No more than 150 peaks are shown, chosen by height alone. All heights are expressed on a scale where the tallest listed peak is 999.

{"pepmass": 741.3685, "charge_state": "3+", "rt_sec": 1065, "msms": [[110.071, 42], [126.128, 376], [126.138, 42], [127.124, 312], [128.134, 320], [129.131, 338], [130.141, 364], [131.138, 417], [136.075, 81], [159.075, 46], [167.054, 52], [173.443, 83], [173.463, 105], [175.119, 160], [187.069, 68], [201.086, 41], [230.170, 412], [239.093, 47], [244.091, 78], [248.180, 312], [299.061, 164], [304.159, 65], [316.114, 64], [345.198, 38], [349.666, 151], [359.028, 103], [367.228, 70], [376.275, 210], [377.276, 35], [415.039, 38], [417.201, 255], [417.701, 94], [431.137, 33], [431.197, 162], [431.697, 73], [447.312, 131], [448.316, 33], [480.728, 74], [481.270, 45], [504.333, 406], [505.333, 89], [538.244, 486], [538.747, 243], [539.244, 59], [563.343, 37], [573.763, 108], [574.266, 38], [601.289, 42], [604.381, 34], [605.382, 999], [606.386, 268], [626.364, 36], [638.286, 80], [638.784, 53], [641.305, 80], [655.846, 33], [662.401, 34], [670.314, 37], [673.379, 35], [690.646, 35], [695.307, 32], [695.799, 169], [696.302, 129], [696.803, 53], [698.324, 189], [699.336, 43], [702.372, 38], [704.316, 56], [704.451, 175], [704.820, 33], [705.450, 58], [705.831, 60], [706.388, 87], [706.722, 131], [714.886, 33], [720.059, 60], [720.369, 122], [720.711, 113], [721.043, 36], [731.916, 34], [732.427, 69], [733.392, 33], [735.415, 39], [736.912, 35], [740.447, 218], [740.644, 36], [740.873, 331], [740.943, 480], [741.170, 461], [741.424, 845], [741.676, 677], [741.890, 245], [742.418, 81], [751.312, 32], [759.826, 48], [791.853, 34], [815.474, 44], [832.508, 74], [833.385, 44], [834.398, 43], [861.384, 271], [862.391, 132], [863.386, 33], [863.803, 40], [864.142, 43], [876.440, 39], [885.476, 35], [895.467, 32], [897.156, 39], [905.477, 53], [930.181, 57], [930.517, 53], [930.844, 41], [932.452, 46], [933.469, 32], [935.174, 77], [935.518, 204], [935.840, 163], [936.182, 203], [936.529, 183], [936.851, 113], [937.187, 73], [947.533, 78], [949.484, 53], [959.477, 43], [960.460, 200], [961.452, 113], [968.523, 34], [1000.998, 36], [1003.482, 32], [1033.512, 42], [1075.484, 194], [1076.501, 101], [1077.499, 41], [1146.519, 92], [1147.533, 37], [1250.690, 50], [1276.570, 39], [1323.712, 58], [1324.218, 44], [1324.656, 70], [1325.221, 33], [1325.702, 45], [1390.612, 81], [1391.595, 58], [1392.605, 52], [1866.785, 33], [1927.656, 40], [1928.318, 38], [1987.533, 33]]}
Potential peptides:
1) [TMT6plex]-HNC[Carbamidomethyl]GYVDAEDQVTGAK[TMT6plex] [very strong, 99%]
PTMs: a TMT 6/10/11-plex tag on the N-terminus, carbamidomethylation on C3 and a TMT 6/10/11-plex tag on K16
Formula: C88[13C]8H150N24[15N]2O32S
Mass error: -0.1 ppm
Explained intensity: 49%
Cleavages seen: 15 of 15
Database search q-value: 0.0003
Observed mass: 2221.084 Da
Order not shown by the fragments: none
Peak annotations: y4 = 605.382; b7++ = 538.244; reporter = 131.138; intact tag = 230.170; y3 = 504.333; reporter = 126.128; reporter = 130.141; reporter = 129.131; reporter = 128.134; reporter = 127.124; b5 = 861.384; y4 isotope = 606.386; b7++ isotope = 538.747; y1 = 376.275; b6 = 960.460; b7 = 1075.484; b4 = 698.324; y5 = 704.451; b10++ = 695.799; b5++ = 431.197; b4++ = 349.666; b5 isotope = 862.391; y2 = 447.312; b10++ isotope = 696.302; b8++ = 573.763; b8 = 1146.519; y3 isotope = 505.333; immonium Y = 136.075; b9++ = 638.286; b3 = 641.305; y7 = 947.533; int(DQ) = 244.091; y6 = 832.508; b6++ = 480.728; b5++ isotope = 431.697; b1 = 367.228; int(DA) = 187.069; int(DAE) = 316.114; y5 isotope = 705.450; b9++ isotope = 638.784; b10++ 2nd isotope = 696.803; b11++ = 759.826; int(TG) = 159.075; b2 = 481.270; y6-NH3 = 815.474; immonium H = 110.071; int(AE) = 201.086; b8++ isotope = 574.266; y1 isotope = 377.276; b5 2nd isotope = 863.386; y2 isotope = 448.316; b11-NH3++ = 751.312

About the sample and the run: Species of origin: Arabidopsis thaliana. Liquid nitrogen grinding, urea lysis, TCA precipitation, trypsin digestion, TMT 6-plex labelling, high pH RP-HPLC into 18 fractions, nanoLC-MS/MS on Q Exactive with EASY-nLC 1000. Sample conditions: material: seedling. Peptides were produced with trypsin as the protease. Mass spectrometer: Q Exactive. Fragmentation method: HCD.